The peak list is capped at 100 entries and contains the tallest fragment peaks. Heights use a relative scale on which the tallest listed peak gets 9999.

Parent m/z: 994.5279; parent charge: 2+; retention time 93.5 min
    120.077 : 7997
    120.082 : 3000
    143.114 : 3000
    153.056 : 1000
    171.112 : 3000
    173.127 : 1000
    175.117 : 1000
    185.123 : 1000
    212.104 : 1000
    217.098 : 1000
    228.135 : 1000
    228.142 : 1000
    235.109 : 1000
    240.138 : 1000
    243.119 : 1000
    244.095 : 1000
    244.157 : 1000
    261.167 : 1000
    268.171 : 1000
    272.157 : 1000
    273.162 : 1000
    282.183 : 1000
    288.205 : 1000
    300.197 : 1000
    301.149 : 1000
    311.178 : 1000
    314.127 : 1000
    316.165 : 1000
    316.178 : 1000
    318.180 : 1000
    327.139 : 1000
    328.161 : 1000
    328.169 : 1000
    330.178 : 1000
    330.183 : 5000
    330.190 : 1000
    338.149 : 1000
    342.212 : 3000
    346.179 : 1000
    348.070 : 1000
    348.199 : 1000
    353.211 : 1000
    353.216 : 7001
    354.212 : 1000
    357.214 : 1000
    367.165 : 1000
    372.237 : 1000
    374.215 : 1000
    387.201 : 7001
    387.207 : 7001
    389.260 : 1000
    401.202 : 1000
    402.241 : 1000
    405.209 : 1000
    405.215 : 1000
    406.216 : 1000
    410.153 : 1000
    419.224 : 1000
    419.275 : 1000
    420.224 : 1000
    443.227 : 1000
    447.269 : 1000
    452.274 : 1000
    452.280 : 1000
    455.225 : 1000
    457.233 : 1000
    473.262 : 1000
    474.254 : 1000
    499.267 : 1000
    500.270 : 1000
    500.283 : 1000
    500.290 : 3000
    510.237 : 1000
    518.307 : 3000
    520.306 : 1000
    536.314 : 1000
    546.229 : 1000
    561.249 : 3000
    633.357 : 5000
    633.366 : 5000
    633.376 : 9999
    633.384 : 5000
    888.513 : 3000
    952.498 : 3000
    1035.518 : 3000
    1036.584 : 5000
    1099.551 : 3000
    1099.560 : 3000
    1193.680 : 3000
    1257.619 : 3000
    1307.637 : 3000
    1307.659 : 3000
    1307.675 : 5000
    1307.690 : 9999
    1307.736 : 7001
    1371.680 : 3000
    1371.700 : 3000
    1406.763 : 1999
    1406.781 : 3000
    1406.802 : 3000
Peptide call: AVFSLVNSAFATM(ox)PFTLR
ID confidence: secure
Elemental formula: C92H142N22O25S | Error: +8.8 ppm | Bond coverage: 12 of 17 | Source protein: Peptidase M24 domain-containing protein (CHLRE_13g604650v5, A8JAW4) | Precursor neutral mass: 1987.041 Da | Stretches of unproven order: A1-V2, S8-A9, A11-M13, F15-T16
Peaks accounted for:
mz,ion
175.117,y1+
288.205,y2+
536.314,y4+
633.376,y5+
952.498,y8+
1099.560,y9+
1257.619,y11+
1371.680,y12+
171.112,b2+
318.180,b3+
405.215,b4+
518.307,b5+
1307.675,y12-CH4SO+
387.201,b4-H2O+
500.290,b5-H2O+
301.149,internal VNS
328.169,internal PFT-H2O
346.179,internal PFT
120.082,immonium F

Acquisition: Organism of origin: Chlamydomonas reinhardtii. Proteins were subjected to digestion with trypsin. Instrument for these spectra: TripleTOF 5600.